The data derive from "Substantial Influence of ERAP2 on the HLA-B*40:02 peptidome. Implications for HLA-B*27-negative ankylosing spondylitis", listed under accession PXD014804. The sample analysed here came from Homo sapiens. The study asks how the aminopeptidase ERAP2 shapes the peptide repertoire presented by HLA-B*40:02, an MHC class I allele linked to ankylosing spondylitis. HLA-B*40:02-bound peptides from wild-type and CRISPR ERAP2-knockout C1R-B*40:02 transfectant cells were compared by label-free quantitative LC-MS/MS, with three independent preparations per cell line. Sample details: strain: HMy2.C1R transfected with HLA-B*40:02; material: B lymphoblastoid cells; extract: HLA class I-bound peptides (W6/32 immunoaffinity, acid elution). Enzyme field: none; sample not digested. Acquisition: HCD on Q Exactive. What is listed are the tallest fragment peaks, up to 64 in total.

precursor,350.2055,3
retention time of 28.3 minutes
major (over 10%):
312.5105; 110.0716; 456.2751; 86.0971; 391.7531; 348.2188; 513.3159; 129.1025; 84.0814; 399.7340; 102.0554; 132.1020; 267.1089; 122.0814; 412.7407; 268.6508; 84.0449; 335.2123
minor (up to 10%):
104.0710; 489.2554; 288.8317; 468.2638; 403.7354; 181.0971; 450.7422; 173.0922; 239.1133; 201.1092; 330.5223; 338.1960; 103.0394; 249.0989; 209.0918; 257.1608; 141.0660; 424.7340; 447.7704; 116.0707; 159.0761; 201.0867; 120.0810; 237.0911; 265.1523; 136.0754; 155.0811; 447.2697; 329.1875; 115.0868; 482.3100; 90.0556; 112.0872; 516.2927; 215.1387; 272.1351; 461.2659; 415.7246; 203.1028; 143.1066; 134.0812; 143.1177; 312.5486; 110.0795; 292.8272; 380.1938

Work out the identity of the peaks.
132.1020 y1 +L, 513.3159 y5, 257.1608 y5++, 335.2123 y6++ +R, 391.7531 y7++ +L, 456.2751 y8++ +E, 267.1089 b2 +HE, 380.1938 b3 +L, 268.6508 b4++ +R, 447.2697 y8-H2O++, 249.0989 b2-H2O, 450.7422 b8-NH3++, 239.1133 a2, 155.0811 internal-PG, 84.0449 E-H2O immonium, 86.0971 L/I immonium, 102.0554 E immonium, 110.0716 H immonium, 112.0872 R-NH3 immonium

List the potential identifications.
  HELRPGRAL: confident

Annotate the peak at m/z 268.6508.
Peak at m/z 268.6508, assigned b4++: the first 4 residues (HELR), charge 2+.

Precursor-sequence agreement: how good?
Compared with the calculated m/z (350.2052), the error amounts to +0.9 ppm.

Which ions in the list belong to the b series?
b2, b3 and b4.